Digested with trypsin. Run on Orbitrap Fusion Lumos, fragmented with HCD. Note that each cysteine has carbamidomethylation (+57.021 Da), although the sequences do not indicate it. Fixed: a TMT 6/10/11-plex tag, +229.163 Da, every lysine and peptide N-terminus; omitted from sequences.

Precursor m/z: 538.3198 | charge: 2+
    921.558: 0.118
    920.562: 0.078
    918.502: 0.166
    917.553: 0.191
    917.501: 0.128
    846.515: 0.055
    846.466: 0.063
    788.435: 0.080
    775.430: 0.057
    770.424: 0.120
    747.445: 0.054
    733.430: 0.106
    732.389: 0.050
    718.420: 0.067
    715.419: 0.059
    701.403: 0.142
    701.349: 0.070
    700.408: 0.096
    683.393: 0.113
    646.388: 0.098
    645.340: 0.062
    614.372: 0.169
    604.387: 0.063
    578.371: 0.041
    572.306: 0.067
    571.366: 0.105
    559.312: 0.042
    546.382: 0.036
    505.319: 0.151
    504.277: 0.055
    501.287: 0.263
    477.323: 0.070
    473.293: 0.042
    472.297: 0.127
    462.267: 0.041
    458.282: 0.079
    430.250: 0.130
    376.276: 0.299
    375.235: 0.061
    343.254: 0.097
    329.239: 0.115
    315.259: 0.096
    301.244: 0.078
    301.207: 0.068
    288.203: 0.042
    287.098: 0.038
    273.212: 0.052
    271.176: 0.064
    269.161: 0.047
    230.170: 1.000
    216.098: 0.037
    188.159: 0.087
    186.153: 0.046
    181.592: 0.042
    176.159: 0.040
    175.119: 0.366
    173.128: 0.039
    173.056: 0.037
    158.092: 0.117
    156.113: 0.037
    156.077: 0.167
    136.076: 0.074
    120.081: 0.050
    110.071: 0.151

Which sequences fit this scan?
{"AEALSSLR": 0.99}

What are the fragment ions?
y1-NH3 158.09; y1 175.12; cleaved tag 230.17; y2-NH3 271.18; a1 273.21; y2 288.20; b1 301.21; y3 375.24; b2 430.25; y4 462.27; a3 473.29; b3 501.29; b4 614.37; y6 646.39; b5-H2O 683.39; b5 701.40; b6-H2O 770.42; y7 775.43; b6 788.44

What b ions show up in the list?
b1, b2, b3, b4, b5 and b6.

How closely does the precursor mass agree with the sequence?
Theoretical m/z 538.3191; mass error +1.3 ppm.

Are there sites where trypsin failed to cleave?
Zero.

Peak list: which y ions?
y1, y2, y3, y4, y6 and y7.